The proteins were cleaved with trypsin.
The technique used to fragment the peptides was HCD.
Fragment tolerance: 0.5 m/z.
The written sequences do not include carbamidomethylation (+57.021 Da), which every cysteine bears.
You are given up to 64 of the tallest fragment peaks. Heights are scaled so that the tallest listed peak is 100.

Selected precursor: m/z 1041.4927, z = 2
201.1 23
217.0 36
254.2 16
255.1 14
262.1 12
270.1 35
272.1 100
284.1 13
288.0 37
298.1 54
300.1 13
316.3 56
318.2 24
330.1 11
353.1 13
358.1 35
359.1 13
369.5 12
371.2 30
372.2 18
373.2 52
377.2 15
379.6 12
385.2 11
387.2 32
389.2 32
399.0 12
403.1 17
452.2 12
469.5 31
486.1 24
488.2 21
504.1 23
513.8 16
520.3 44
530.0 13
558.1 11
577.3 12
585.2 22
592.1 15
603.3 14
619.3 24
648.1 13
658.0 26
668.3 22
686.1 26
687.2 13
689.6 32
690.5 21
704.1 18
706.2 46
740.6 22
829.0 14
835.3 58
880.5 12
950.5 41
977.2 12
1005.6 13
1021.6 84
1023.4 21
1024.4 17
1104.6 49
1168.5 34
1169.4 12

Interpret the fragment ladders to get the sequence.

With m/z 1041.4927 and charge 2+, the precursor has a neutral mass of 2080.971 Da.

y series from the C-terminal end, starting value H2O + H+ (19.018):
y2 272.1: +253.1 = maybe P + R; order not shown
y3 373.2: +101.1 = T
y4 520.3: +147.1 = F
y5 619.3: +99.0 = V
y6 706.2: +86.9 = S
y7 835.3: +129.1 = E
y8 950.5: +115.2 = D
y9 1021.6: +71.1 = A
y10 1168.5: +146.9 = possibly F, or M(+15.99)
From: last y ion; to: whole peptide (MH+); difference: 913.5 = an unread stretch

The b ions, taken from the N-terminus, build up from a proton (1.007):
b2 201.1: +200.1 = maybe A + E, or L/I + S, or T + V; order not shown
b3 316.3: +115.2 = D
b4 387.2: +70.9 = A
b5 488.2: +101.0 = T
b6 603.3: +115.1 = D

Between the cleavages of b 603.3 and y 1168.5, by the precursor mass: 311.2 = an unread stretch

These steps get as far as (200.1 Da)DATD(311.2 Da)(146.9 Da)ADESVFT(253.1 Da), leaving the gaps open.

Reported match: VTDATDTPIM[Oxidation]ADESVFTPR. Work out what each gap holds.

The gap of 200.1 is VT, calculated 200.116.
The gap of 311.2 is TPI, calculated 311.185.
The gap of 146.9 is M[Oxidation], calculated 147.035.
The gap of 253.1 is PR, calculated 253.154.
The whole peptide comes to 2080.962 Da, against 2080.971 measured.

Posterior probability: 0.99
Ion assignments: 272.1 [y2] | 1021.6 [y9] | 835.3 [y7] | 316.3 [b3] | 298.1 [b3-H2O] | 373.2 [y3] | 706.2 [y6] | 520.3 [y4] | 950.5 [y8] | 288.0 [a3] | 1168.5 [y10] | 387.2 [b4] | 619.3 [y5] | 201.1 [b2] | 740.6 [y13++] | 585.2 [b6-H2O] | 488.2 [b5] | 603.3 [b6] | 1169.4 [y10 isotope]